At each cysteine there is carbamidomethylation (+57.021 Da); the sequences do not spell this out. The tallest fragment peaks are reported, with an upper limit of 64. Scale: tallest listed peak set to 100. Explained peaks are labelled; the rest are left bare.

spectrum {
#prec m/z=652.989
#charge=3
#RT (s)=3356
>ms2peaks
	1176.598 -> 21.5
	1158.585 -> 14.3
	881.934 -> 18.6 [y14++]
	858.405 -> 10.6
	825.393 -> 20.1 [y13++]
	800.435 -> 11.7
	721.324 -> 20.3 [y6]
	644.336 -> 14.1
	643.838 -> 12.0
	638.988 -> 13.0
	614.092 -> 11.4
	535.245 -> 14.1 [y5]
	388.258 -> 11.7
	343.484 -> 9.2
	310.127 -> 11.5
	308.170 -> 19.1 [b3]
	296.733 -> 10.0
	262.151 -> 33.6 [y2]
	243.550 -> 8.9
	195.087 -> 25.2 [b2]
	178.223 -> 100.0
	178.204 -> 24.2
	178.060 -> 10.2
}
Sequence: GHLAK[GG]IYAMHWGTDSR
Confidence: very likely
Formula: C86H129N27O24S; Calculated monoisotopic mass: 1955.9424 Da; Bonds covered: 5 of 15; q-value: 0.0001

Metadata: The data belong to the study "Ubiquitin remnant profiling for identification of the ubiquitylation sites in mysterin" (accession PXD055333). The biological source of the sample is Homo sapiens. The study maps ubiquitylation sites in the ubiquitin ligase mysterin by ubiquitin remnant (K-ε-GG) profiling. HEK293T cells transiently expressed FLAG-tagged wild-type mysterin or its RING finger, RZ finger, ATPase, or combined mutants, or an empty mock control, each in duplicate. The sample: strain: HEK293T; material: cells; genotype: mysterin RZ finger mutant (H4509A) overexpression; extract: K-ε-GG ubiquitin remnant peptide enrichment. Protease: trypsin. Fragmentation: HCD; instrument: Orbitrap Fusion Lumos.